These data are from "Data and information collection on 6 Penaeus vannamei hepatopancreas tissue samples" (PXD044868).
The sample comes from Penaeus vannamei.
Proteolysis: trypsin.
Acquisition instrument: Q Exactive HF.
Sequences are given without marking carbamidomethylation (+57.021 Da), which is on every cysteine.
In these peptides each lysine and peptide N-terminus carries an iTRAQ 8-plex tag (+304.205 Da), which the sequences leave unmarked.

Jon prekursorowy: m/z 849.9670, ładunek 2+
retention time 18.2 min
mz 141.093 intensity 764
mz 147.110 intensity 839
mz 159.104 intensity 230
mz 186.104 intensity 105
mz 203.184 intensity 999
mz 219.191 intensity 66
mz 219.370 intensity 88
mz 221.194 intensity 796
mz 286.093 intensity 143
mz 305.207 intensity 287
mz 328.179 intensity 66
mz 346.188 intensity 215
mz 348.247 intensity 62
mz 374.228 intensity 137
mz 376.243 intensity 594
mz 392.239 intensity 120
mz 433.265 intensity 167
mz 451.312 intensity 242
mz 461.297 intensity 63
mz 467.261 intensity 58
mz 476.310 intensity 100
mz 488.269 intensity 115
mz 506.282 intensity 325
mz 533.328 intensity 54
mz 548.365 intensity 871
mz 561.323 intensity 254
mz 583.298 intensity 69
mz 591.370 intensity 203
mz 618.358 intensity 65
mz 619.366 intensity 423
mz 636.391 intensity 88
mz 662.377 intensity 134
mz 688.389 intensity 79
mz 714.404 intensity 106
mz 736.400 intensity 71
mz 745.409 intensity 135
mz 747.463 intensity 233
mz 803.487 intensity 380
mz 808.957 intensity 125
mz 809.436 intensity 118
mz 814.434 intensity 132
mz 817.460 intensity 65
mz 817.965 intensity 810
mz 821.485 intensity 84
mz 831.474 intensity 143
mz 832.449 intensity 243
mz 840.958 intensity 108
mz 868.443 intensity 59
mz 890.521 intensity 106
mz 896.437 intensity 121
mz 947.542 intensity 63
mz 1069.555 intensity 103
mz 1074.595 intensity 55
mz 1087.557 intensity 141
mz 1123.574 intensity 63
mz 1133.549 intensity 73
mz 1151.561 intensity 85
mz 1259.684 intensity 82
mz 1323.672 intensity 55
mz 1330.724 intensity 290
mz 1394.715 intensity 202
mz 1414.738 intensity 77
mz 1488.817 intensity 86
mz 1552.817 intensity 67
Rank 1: AGQTM(+15.99)SPGTPK (prob. 99%)
Calculated monoisotopic mass: 1697.9232 Da
Precursor error: -2.2 ppm
Intensity explained: 36%
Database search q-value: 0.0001
Source protein: VCBS repeat-containing protein (C7M84_000902, A0A423TV81)
Position in protein: 295-305
Residues the ladder does not order: P7-T9
Annotation: y(2) (548.37), precursor-CH4SO 2+ (817.97), b(1) (376.24), y(5) (803.49), tag ion (305.21), b(3) (561.32), y(1) (451.31), b(2) (433.27), b(9)-CH4SO (1087.56), b(5)-CH4SO (745.41), b(4) (662.38), b(6) (896.44), precursor-H2O 2+ (840.96), y(6) (890.52), b(9) (1151.56), b(9)-H2O (1133.55), a(1) (348.25), a(6) (868.44), y(8)-CH4SO (1074.60), y(10) (1323.67), a(3) (533.33)